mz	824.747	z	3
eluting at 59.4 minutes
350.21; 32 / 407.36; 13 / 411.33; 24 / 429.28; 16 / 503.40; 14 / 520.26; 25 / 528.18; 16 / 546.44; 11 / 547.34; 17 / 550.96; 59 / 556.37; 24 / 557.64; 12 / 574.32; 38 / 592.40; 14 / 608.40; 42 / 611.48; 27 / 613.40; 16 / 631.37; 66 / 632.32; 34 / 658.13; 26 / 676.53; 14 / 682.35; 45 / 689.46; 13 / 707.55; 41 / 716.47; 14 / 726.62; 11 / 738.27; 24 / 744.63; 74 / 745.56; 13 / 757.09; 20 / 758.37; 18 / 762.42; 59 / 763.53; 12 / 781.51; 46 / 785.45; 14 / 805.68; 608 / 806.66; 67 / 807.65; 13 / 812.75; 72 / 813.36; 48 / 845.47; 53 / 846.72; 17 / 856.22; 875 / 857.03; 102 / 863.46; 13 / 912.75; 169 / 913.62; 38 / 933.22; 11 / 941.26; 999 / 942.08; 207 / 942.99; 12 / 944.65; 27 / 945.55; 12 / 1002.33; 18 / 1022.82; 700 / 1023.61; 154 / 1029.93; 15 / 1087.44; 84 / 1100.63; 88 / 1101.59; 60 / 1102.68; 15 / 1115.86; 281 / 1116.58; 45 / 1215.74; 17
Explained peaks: 1100.63: y10, 550.96: y10^2, 608.40: y11^2, 658.13: y12^2, 707.55: y13^2, 805.68: y15^2, 856.22: y16^2, 912.75: y17^2, 941.26: y18^2, 1022.82: y19^2, 1087.44: y20^2, 1115.86: y21^2, 762.42: b7, 411.33: b4-H2O, 574.32: b5-H2O, 631.37: b6-H2O, 845.47: b8-H2O, 632.32: b6-H2O 13C, 763.53: b7 13C, 1101.59: y10 13C
Shortlist:
1) ELGEYGITPVVVDPQADADEAKR | 0.99
Modifications: none | Monoisotopic mass: 2471.2180 Da | Share of listed intensity explained: 75% | From protein: UDP-N-acetyl-D-galactosamine dehydrogenase (SAMN02745229_01345, A0A1M5XVC5) | Residues: 346-368 | Taxon: Butyrivibrio fibrisolvens | Residues the ladder does not order: E1-L2, P9-V10, P14-R23

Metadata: Sample conditions: medium: YCFA medium. Digestion was done with trypsin. The peptide ions were fragmented by CID. MS2 resolution: low (0.5 m/z tolerance).